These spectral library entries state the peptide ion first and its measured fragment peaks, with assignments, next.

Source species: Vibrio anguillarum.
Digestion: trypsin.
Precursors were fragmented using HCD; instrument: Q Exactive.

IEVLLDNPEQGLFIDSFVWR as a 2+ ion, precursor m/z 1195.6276
167.081=14;168.066=34;175.119=198 <y1>;179.034=20;181.097=13;183.113=77;184.899=13;185.165=96 <internal-VL-CO>;
194.221=12;197.129=27;199.108=61 <internal-PE-CO>;199.181=92 <internal-LL-CO>;200.139=21;201.124=72 <internal-EV-CO>;201.871=13;204.087=72;
205.724=13;212.103=14 <internal-NP>;212.849=13;213.160=119 <internal-VL>;214.314=15;215.139=192 <a2>;216.098=15;217.083=12;
221.241=15;226.119=23;227.103=92 <internal-PE>;227.175=93 <internal-LL>;228.135=34;229.118=138 <internal-EV>;230.077=24 <internal-DN>;230.113=31;
235.108=15 <internal-SF>;240.098=14;243.134=999 <b2>;243.144=17;244.092=16;261.158=18 <internal-LF>;297.156=30;298.139=25;
311.197=22;315.166=28;324.192=32 <b3-H2O>;326.243=61 <internal-VLL>;329.183=22;342.203=746 <b3>;343.162=33 <internal-LDN>;344.172=29 <y2-NH3>;
355.161=118 <internal-PEQ>;356.218=60;361.198=214 <y2>;366.139=16;368.218=23;370.199=17;395.194=18;410.265=23;
411.224=19;412.183=28 <internal-PEQG>;427.292=72 <a4>;439.146=19;441.272=35 <internal-VLLD>;455.177=19;455.286=181 <b4>;456.246=23 <internal-LLDN>;
457.229=21;460.267=66 <y3>;464.026=20;469.303=23;497.272=23;523.349=29;525.267=17 <internal-PEQGL>;531.070=19;
552.305=22;557.269=20;568.371=24 <b5>;588.921=18;602.694=21;607.337=33 <y4>;638.346=18;658.382=19;
665.387=19 <b6-H2O>;667.331=20;672.904=17;694.367=279 <y5>;797.443=21 <b7>;809.395=166 <y6>;872.401=19;922.476=25 <y7>;
1069.548=139 <y8>;1239.650=111 <y10>;1367.713=57 <y11>;1593.815=173 <y13>;1707.845=28 <y14>;1708.850=73;1822.888=71 <y15>;1824.874=23;
1936.947=33;2161.577=25;2320.562=23;2459.254=22
Posterior probability: 99%

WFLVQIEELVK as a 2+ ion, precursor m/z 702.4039
101.071=355 <immonium Q>;102.055=248 <immonium E>;103.055=27;104.053=48;110.072=252;115.055=39;115.087=42;116.071=33;
117.057=27;120.081=872 <immonium F>;127.087=34;129.102=486 <y1-H2O>;130.050=27;130.065=535;130.086=273 <y1-NH3>;132.081=250;
134.965=26;136.076=303;143.081=33;144.081=41;145.097=30;147.113=462 <y1>;153.018=86;157.097=47;
157.134=143;158.093=26;159.077=42;159.092=999 <immonium W>;163.576=26;170.060=492;171.113=46;171.149=30;
173.056=44;173.129=107;175.119=123;183.113=100;185.165=202;187.087=86;187.108=40;192.102=32;
197.128=55;198.128=130;199.181=48;201.124=213;213.160=91;214.119=33;215.139=49;221.128=28;
226.119=35;227.102=38;227.175=52;228.135=100;229.118=58;230.097=32;232.112=30;233.166=45;
234.128=440;234.146=32;242.150=94;243.134=126;244.112=160;246.181=162 <y2>;249.123=30;254.150=32;
259.092=118;261.139=240;261.160=46;272.124=131;277.133=36;278.798=27;286.140=35;289.134=681;
306.160=857 <a2>;306.186=27;307.146=32;317.129=237;328.853=26;334.155=579 <b2>;341.218=155 <internal-LVQ>;354.164=31 <internal-IEE-H2O>;
357.177=39;359.267=91 <y3>;372.176=139 <internal-IEE>;402.217=46;432.258=30;447.239=89 <b3>;470.259=26 <internal-VQIE>;472.198=30;
494.974=29;617.349=39 <y5>;712.387=40;730.429=32 <y6>;757.158=28;859.503=28;921.044=33;957.557=34 <y8>;
1015.620=30;1070.645=51 <y9>;1074.703=27;1192.080=28
Posterior probability: 99%